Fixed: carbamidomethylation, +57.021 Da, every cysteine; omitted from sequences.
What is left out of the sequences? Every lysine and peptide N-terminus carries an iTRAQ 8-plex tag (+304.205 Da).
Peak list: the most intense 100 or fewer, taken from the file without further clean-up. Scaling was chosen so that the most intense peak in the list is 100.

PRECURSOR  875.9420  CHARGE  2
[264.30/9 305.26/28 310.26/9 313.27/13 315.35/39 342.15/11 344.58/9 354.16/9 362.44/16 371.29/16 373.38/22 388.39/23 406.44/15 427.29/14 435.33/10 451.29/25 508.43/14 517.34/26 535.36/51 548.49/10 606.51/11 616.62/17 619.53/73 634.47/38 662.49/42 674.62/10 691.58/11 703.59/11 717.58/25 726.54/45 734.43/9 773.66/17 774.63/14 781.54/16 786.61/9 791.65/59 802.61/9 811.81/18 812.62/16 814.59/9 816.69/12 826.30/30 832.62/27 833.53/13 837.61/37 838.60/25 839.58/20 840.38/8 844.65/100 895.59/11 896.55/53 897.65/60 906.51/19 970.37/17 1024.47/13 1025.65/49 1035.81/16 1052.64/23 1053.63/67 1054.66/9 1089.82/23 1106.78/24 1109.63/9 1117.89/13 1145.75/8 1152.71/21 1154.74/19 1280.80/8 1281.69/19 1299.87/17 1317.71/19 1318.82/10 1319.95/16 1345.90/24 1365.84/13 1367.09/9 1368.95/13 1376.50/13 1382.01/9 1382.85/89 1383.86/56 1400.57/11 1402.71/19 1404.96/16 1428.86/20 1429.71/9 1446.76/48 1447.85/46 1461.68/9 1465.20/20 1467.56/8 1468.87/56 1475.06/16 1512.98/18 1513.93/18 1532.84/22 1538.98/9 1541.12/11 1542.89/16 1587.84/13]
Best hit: TEVM(ox)DEM(ox)QK (very strong)
Modifications: oxidation on M4 and oxidation on M7
Error: -2.5 ppm
Backbone bonds with an ion: 7 of 8
Order not fixed by the main ion series: M7-Q8
Peak assignments:
mz,ion
451.29,y_1
726.54,y_3
406.44,b_1
535.36,b_2
634.47,b_3
781.54,b_4
896.55,b_5
1025.65,b_6
517.34,b_2-H2O
606.51,a_3

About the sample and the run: The biological material was derived from Rattus rattus. Sample conditions: material: INS-1E insulinoma cells; strain: INS-1E. enzyme=trypsin. Spectra from LTQ Orbitrap Velos, fragmentation method CID. Expect fragment mass errors of up to 0.5 m/z.